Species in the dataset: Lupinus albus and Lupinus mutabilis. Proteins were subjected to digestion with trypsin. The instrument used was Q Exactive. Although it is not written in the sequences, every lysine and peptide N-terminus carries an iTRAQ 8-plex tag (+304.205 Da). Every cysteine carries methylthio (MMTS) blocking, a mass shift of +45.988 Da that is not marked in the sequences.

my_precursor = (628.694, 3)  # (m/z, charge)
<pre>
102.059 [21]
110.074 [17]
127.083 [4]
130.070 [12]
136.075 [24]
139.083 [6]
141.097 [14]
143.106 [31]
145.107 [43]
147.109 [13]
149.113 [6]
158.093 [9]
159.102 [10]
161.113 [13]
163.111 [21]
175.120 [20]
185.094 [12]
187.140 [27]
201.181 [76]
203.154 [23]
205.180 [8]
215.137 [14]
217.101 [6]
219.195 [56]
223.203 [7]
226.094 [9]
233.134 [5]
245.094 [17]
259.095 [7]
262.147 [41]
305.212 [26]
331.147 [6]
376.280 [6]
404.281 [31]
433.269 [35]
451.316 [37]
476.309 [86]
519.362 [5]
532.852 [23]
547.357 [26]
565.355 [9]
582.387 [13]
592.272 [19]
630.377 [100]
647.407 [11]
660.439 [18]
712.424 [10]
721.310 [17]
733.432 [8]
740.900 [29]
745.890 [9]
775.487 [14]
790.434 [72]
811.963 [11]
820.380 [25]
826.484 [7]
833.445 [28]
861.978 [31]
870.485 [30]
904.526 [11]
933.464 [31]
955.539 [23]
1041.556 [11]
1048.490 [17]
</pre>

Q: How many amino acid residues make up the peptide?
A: It has 11 residues.

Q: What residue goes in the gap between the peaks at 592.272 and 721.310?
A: Peak-to-peak difference 129.038; matches glutamate (E), residue mass 129.043.

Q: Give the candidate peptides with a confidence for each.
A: VKDIVESNESR
Match confidence: secure

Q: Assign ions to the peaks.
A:
m/z 158.093: y1-NH3
m/z 175.120: y1
m/z 262.147: y2
m/z 305.212: cleaved tag
m/z 404.281: b1
m/z 476.309: b3(2+)
m/z 532.852: b4(2+)
m/z 582.387: b5(2+)
m/z 592.272: y5
m/z 721.310: y6
m/z 740.900: y10(2+)
m/z 811.963: b9(2+)
m/z 820.380: y7
m/z 933.464: y8
m/z 1048.490: y9

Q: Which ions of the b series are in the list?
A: b1, b3, b4, b5 and b9.

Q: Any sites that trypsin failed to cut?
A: Missed cleavage count: 1; located after K2.

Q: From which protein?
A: Histidine--tRNA ligase, cytoplasmic (Lalb_Chr16g0387641, A0A6A4P6X7, Lupinus albus), residues 416 to 426 (shared; other genes: 1).